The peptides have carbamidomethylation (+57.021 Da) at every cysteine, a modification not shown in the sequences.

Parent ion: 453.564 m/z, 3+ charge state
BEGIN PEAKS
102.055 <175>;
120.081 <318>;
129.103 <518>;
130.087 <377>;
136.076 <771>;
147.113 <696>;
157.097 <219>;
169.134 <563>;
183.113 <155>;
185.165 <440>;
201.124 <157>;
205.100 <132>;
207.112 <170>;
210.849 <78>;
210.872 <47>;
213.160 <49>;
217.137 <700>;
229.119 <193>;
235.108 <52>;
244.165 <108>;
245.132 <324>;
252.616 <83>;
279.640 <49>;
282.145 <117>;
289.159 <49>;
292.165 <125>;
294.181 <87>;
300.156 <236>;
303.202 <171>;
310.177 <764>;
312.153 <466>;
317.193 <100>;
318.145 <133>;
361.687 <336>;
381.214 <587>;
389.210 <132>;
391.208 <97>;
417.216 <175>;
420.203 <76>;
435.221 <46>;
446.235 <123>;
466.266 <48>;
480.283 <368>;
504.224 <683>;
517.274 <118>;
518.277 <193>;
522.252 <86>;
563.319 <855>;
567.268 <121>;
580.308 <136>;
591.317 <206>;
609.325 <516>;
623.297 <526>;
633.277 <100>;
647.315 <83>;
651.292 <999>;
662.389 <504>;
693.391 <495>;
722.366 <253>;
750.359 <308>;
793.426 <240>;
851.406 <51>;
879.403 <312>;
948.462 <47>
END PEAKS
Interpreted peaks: 102.055 imm(E), 120.081 imm(F), 129.103 y1-H2O, 130.087 y1-NH3, 136.076 imm(Y), 147.113 y1, 201.124 internal VE-CO, 205.100 a2, 207.112 internal AY-CO, 229.119 internal VE, 235.108 internal AY, 252.616 b4++, 282.145 internal EVA-H2O, 292.165 y2-H2O, 300.156 internal EVA, 310.177 y2, 381.214 y3, 480.283 y4, 504.224 b4, 518.277 internal RDFV, 591.317 y5-H2O, 609.325 y5, 623.297 a5, 633.277 b5-H2O, 651.292 b5, 722.366 a6, 750.359 b6, 851.406 a7, 879.403 b7
Plausible peptides:
#1 TMRDFVEVAYK (prob. 0.99)
PTMs: none
Chemical formula: C61H95N15O18S
Theoretical neutral mass: 1357.6700 Da
Intensity explained: 57%

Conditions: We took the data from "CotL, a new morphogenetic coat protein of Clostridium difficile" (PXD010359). Organism: Clostridioides difficile 630. Enzymatic digestion was performed using trypsin. The mass spectrometer used was Q Exactive HF, with HCD as the fragmentation method.